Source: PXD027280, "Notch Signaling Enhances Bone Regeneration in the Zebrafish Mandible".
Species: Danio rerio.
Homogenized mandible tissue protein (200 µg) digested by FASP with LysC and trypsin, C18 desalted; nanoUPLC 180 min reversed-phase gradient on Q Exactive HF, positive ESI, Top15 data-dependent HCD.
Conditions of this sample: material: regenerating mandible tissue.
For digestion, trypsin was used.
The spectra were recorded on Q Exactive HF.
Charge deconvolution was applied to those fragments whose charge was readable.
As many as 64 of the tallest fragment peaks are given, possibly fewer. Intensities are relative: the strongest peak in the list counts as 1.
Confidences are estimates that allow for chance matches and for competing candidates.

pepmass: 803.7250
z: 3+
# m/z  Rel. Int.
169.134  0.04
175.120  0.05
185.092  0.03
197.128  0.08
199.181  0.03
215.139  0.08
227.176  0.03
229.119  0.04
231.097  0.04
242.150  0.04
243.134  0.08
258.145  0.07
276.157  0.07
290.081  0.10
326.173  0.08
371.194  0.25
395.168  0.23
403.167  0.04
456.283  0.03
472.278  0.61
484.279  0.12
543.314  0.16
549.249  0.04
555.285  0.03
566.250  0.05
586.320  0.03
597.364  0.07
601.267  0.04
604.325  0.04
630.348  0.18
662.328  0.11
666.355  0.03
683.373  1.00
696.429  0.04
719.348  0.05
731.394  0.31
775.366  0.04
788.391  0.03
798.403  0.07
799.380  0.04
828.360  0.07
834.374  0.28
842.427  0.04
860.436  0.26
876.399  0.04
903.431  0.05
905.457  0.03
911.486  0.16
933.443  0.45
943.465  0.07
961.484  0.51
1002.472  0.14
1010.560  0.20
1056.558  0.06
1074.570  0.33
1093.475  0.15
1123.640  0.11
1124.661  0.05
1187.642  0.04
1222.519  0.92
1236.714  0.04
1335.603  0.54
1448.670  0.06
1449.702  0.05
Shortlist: {"HGAEPGLGDVC[+57.0215]EILTETSAPVEK": "99%"}
Chemical formula: C102H165N27O38S
Precursor error: +0.1 ppm
Explained intensity: 66%
Bond coverage: 15 of 22
Protein match: Ryanodine receptor 3 isoform X1 (ryr3, A0A8M3ALN1)
Observed mass: 2408.153 Da
Residues whose order the peaks leave open: H1-E4, P5-L7, P20-V21, E22-K23
Fragment ions: 169.134: PV-CO internal, 197.128: PV internal, 199.181: IL-CO internal, 215.139: LT internal, 227.176: IL internal, 229.119: VE internal, 231.097: TE internal, 243.134: EI internal, 258.145: y2-H2O+, 276.157: y2+, 290.081: C[+57.0215]E internal, 326.173: PVE internal, 395.168: b4+, 403.167: C[+57.0215]EI internal, 472.278: y4+, 543.314: y5+, 630.348: y6+, 662.328: b7+, 719.348: b8+, 731.394: y7+, 775.366: b15++, 834.374: b9+, 842.427: y8-H2O+, 860.436: y8+, 933.443: b10+, 961.484: y9+, 1056.558: y10-H2O+, 1074.570: y10+, 1093.475: b11+, 1222.519: b12+, 1335.603: b13+